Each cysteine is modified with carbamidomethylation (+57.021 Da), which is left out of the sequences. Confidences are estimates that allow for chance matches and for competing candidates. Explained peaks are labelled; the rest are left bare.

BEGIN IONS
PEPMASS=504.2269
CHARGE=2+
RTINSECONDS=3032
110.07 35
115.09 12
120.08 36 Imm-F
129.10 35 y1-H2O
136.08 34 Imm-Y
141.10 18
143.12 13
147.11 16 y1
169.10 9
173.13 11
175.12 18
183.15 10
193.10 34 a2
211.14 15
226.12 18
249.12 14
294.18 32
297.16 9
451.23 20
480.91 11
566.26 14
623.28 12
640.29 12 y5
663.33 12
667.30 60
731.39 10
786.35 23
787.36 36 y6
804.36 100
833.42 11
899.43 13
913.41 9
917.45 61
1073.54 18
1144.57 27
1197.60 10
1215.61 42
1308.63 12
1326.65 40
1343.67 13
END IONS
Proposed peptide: GYFDNYTK
Match confidence: probable
Modifications: none
Calculated monoisotopic mass: 1006.4396 Da
Mass error: -0.4 ppm
Explained intensity: 22%
Backbone bonds with an ion: 3 of 7
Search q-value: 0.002
Precursor neutral mass: 1006.439 Da
Residues whose order the peaks leave open: G1-Y2, D4-T7
Likely co-fragmented peptide: APQAAGVIHTDFER (3+, m/z 504.59): 169.10 is b2 | 175.12 is y1 | 297.16 is b3 | 451.23 is y3 | 566.26 is y4 | 667.30 is y5 | 804.36 is y6 | 917.45 is y7 | 1073.54 is y9 | 1144.57 is y10 | 1215.61 is y11 | 1343.67 is y12

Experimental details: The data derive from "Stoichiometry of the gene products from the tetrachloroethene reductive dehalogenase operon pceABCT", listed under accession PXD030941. The digest was prepared with trypsin. Data were collected on Orbitrap Exploris 480.